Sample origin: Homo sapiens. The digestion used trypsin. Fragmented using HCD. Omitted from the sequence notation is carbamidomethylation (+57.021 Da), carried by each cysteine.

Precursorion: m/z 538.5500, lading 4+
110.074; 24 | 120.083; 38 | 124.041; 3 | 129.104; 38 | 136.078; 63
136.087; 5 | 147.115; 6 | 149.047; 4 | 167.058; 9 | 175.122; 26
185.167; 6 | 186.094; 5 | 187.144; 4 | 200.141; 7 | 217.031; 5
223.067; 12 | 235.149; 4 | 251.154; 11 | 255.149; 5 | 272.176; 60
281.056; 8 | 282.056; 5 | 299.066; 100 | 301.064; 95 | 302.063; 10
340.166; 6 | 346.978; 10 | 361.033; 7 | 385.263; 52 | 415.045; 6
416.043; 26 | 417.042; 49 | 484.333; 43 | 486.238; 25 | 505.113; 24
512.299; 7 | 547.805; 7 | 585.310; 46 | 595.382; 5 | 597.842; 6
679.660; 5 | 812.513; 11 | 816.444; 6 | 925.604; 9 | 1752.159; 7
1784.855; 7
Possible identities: {"DGKGQVYNNLHLLSQVLPR": 0.90}
Modified residues: none
Cleavages seen: 8 of 18
Protein match: Alpha-N-acetylgalactosaminide alpha-2,6-sialyltransferase 5 (ST6GALNAC5, Q9BVH7)
Taxon: Homo sapiens
Precursor neutral mass: 2150.171 Da
Peaks accounted for: 110.074 immonium H | 136.078 immonium Y | 175.122 y1 | 255.149 y2-NH3 | 272.176 y2 | 340.166 b4-H2O | 385.263 y3 | 484.333 y4 | 486.238 b5 | 585.310 b6 | 812.513 y7 | 925.604 y8